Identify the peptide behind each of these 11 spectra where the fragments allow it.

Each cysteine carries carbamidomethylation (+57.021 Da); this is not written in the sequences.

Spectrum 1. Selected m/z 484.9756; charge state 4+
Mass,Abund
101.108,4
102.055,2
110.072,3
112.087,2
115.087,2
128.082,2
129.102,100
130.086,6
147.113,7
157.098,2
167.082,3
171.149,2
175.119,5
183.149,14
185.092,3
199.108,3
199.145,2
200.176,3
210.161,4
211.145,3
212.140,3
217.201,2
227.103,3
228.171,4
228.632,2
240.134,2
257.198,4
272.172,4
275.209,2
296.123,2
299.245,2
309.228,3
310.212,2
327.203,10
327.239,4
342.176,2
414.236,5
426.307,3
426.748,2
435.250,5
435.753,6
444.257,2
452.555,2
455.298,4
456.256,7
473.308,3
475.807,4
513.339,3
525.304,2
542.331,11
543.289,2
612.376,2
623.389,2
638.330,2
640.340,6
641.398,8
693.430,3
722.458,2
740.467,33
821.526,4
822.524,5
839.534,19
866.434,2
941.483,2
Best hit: no peptide assigned

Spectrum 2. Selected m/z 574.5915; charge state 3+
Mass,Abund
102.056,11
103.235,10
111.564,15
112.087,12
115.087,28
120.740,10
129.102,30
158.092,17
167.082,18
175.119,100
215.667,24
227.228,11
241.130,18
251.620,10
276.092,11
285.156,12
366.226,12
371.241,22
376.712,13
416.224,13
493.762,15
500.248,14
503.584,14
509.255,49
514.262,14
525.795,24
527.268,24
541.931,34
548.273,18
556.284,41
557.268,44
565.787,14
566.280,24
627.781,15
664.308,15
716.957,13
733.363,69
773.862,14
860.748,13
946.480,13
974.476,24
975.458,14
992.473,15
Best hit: unassigned

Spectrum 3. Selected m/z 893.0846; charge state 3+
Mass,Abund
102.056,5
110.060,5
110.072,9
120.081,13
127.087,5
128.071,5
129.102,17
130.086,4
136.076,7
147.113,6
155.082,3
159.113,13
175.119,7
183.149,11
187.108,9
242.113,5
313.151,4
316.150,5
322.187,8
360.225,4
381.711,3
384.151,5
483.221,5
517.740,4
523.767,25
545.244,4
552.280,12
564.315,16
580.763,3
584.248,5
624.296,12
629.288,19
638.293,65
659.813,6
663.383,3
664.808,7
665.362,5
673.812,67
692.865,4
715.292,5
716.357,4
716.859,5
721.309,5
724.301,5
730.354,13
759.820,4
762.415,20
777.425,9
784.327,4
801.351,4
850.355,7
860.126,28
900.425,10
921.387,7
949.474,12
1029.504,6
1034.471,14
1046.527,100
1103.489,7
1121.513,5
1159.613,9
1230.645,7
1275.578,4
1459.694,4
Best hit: unknown

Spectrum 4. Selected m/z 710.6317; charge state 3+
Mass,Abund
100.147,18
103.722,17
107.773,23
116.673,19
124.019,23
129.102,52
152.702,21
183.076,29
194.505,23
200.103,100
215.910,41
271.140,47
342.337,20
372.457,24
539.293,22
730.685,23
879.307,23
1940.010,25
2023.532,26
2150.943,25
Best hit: unknown

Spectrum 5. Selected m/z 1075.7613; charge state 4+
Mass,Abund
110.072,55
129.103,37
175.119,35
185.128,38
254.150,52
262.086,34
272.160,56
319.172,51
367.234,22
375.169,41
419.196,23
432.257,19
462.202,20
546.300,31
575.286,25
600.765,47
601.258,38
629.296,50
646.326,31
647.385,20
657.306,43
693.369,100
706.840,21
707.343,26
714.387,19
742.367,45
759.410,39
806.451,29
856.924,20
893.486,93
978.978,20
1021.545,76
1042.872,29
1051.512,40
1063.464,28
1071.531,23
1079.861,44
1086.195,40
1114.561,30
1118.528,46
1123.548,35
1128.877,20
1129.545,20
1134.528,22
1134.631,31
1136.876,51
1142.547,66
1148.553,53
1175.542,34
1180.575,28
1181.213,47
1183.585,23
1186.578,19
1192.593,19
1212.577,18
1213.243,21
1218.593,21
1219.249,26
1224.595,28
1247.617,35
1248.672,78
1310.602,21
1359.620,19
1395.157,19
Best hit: unassigned

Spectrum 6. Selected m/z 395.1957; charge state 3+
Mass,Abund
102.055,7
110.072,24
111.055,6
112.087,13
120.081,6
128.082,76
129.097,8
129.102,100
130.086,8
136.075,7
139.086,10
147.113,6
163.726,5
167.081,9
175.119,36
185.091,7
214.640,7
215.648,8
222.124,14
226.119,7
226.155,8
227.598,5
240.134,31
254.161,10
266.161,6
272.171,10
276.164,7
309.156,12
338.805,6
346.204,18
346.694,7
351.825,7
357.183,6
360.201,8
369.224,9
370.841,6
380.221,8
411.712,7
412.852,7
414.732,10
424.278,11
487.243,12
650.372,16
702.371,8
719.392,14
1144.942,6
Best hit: no reliable match

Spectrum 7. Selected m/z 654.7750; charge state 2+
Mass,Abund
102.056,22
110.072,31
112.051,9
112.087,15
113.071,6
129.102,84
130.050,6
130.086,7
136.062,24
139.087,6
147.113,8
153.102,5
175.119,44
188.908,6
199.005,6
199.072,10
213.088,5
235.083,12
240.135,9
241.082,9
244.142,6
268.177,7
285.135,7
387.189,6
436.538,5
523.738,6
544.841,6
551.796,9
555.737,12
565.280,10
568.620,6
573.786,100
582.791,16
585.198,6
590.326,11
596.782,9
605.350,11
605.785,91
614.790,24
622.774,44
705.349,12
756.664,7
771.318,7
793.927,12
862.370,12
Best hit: unassigned

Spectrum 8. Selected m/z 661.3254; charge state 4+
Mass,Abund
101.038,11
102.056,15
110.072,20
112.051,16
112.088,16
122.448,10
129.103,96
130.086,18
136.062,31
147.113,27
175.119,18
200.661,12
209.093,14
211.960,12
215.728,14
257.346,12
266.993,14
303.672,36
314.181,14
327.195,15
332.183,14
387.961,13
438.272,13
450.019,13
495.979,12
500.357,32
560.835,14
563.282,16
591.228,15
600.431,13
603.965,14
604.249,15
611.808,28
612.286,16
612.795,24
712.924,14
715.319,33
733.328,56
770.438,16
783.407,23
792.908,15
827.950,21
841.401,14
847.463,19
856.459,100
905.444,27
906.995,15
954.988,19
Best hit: unknown

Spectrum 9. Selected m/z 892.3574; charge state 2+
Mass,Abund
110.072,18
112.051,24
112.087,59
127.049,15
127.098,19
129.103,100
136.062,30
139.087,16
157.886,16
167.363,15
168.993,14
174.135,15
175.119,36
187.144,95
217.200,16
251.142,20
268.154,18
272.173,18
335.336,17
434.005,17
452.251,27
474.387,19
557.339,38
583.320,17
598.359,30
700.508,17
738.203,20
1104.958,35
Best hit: no confident match

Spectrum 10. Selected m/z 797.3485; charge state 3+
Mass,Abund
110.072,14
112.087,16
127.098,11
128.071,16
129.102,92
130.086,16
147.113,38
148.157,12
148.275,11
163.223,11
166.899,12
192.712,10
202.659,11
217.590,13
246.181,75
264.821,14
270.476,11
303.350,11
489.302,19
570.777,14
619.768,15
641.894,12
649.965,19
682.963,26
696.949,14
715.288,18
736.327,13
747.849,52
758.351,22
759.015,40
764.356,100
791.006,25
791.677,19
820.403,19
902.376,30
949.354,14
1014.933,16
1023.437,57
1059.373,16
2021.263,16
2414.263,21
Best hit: not identified

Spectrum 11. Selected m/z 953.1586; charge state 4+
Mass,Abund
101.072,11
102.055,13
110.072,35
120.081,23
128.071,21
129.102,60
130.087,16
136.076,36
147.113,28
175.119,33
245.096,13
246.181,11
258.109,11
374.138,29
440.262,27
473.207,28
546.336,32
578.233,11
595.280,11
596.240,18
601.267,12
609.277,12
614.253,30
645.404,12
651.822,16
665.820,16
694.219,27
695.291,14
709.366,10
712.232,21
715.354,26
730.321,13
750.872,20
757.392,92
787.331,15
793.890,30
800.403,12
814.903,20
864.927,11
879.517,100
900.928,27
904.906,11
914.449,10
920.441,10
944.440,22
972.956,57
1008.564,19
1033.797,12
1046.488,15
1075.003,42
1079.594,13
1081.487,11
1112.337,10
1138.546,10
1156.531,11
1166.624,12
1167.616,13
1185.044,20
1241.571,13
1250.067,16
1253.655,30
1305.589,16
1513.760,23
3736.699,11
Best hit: QGS(+79.97)GSSQPM(+15.99)EVQEGYGFGSGDDPYSSAEPHVSGVKR
Confidence: about even
Could also be: QGSGS(+79.97)SQPM(+15.99)EVQEGYGFGSGDDPYSSAEPHVSGVKR, about even; QGSGSS(+79.97)QPM(+15.99)EVQEGYGFGSGDDPYSSAEPHVSGVKR, less likely
Peak assignments for the leading candidate: 101.07 is a(1), 102.06 is immonium E, 110.07 is immonium H, 120.08 is immonium F, 136.08 is immonium Y, 175.12 is y(1), 245.10 is int PM(+15.99), 258.11 is int QE, 374.14 is int PM(+15.99)E, 440.26 is y(8)^2, 473.21 is int PM(+15.99)EV, 546.34 is y(5), 601.27 is int PM(+15.99)EVQ, 614.25 is b(7)-H3PO4, 645.40 is y(6), 694.22 is b(7)-H2O, 712.23 is b(7), 757.39 is y(14)^2, 814.90 is y(15)^2, 879.52 is y(8), 900.93 is y(17)^2, 944.44 is y(18)^2, 972.96 is y(19)^2, 1008.56 is y(9), 1046.49 is y(20)^2, 1075.00 is y(21)^2, 1079.59 is y(10), 1156.53 is y(22)^2, 1166.62 is y(11), 1167.62 is y(11) 13C, 1185.04 is y(23)^2, 1253.66 is y(12), 1513.76 is y(14)

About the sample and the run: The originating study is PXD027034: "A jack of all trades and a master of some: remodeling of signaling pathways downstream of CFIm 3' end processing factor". Taxon: Homo sapiens. Instrument: Q Exactive HF.